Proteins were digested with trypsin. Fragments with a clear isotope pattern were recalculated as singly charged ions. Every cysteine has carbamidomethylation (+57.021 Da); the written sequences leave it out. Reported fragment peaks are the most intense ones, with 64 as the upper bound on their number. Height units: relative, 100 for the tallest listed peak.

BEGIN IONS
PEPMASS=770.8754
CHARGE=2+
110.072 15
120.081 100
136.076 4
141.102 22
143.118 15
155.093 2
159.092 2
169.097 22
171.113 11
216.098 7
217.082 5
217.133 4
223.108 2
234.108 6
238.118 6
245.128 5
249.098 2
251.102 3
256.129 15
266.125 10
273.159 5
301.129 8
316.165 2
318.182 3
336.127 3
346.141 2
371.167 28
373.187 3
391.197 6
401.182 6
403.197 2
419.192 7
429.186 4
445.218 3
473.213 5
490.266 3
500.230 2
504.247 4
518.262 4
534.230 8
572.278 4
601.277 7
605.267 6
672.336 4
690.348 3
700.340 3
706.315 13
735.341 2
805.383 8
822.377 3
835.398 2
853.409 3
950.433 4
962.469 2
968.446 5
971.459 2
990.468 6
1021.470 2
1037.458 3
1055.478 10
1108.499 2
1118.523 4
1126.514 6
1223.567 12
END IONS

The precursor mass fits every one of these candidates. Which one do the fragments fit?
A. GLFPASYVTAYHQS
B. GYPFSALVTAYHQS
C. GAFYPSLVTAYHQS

Candidate A. Matched b and y fragment ions: 13 for A, 7 for B and 7 for C.

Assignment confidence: 0.99
Peak annotations: 120.081 = immonium F; 371.167 = y3; 169.097 = int. PA; 141.102 = int. PA-CO; 256.129 = int. PAS; 110.072 = immonium H; 143.118 = a2; 706.315 = y6; 1223.567 = y11; 171.113 = b2; 1055.478 = y9; 266.125 = int. HQ; 805.383 = y7; 534.230 = y4; 301.129 = int. YH; 419.192 = int. PASY; 216.098 = y2-H2O; 234.108 = y2; 605.267 = y5; 1126.514 = y10; 238.118 = int. PAS-H2O; 217.082 = y2-NH3; 968.446 = y8; 473.213 = int. TAYH; 245.128 = int. FP; 217.133 = int. FP-CO; 518.262 = int. PASYV; 950.433 = y8-H2O; 136.076 = immonium Y; 429.186 = int. YHQ; 318.182 = b3; 251.102 = int. SY; 316.165 = int. FPA; 223.108 = int. SY-CO; 1108.499 = y10-H2O; 403.197 = y7^2+